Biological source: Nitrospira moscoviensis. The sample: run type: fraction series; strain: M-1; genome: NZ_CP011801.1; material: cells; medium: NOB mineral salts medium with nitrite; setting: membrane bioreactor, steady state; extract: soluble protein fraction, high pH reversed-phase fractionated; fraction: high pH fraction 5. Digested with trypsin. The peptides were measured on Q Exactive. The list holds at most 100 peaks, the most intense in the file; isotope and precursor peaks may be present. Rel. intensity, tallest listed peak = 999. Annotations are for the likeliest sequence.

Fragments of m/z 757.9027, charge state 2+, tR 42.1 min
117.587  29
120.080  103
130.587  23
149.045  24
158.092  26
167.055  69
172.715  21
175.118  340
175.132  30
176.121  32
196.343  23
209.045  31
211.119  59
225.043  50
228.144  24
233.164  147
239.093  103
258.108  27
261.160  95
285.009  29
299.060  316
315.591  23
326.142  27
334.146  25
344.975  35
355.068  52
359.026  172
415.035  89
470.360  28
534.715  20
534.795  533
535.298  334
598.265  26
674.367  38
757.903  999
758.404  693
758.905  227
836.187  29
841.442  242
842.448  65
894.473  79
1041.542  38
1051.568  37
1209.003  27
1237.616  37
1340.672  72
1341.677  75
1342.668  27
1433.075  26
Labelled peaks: 120.080 [immonium F]; 158.092 [y(1)-NH3]; 175.118 [y(1)]; 176.121 [y(1) M+1]; 228.144 [int. AR]; 233.164 [a(2)]; 258.108 [int. ADA]; 261.160 [b(2)]; 534.795 [y(10)^2]; 535.298 [y(10)^2 M+1]; 674.367 [b(6)]; 757.903 [precursor^2]; 758.404 [precursor^2 M+1]; 758.905 [precursor^2 M+2]; 841.442 [y(8)]; 842.448 [y(8) M+1]; 1041.542 [b(10)]; 1051.568 [y(10)-NH3]; 1237.616 [y(12)-NH3]; 1340.672 [b(13)]; 1341.677 [b(13) M+1]
Hits: {"FLADARPAAQIADR": 0.90}
Modifications: none
Precursor mass error: -6.1 ppm
Intensity explained: 74%
Bond coverage: 5 of 13
Protein match: Lipoprotein (NITMOv2_3025, A0A0K2GEQ2)
Protein positions: 220-233
Stretches of unproven order: F1-L2, A3-D4, A5-R6, P7-Q10, I11-D13